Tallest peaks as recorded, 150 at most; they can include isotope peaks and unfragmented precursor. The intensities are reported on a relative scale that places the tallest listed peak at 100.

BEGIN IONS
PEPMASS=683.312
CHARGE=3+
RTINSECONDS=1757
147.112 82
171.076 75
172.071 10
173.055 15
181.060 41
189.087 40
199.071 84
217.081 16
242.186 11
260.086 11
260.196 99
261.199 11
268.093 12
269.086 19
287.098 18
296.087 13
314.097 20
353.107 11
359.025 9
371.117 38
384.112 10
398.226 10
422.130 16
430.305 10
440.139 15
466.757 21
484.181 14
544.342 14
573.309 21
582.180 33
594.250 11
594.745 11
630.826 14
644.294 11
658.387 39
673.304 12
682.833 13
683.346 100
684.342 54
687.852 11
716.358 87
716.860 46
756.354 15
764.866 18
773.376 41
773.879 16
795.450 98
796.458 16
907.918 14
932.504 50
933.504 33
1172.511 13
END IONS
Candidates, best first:
  ESDGNNGNDNVHHNNAVIK 99%
Modified residues: none
Monoisotopic mass: 2046.9104 Da
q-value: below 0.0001
Annotation:
y1	147.112
internal-GN	172.071
internal-DG	173.055
a2	189.087
b2-H2O	199.071
b2	217.081
y2-H2O	242.186
internal-SDG	260.086
y2	260.196
y2 M+1	261.199
internal-DGN	287.098
b3-H2O	314.097
b4-H2O	371.117
y7++	398.226
y4	430.305
y8++	466.757
y5	544.342
y10++	573.309
y11++	630.826
y6	658.387
y12++	687.852
y13++	716.358
y13++ M+1	716.860
y14-NH3++	764.866
y14++	773.376
y14++ M+1	773.879
y7	795.450
y7 M+1	796.458
y17-NH3++	907.918
y8	932.504
y8 M+1	933.504

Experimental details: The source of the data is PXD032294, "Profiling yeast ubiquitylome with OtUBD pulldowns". The analysed material came from Saccharomyces cerevisiae. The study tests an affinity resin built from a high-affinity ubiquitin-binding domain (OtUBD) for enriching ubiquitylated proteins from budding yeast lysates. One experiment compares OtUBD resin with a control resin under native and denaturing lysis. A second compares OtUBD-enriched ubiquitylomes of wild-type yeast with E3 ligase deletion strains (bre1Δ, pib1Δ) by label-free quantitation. Experimental condition: material: whole cell lysate, affinity pulldown eluate; medium: YPD; time: mid-exponential phase. Proteins were cut into peptides with trypsin. The mass spectrometer was Q Exactive.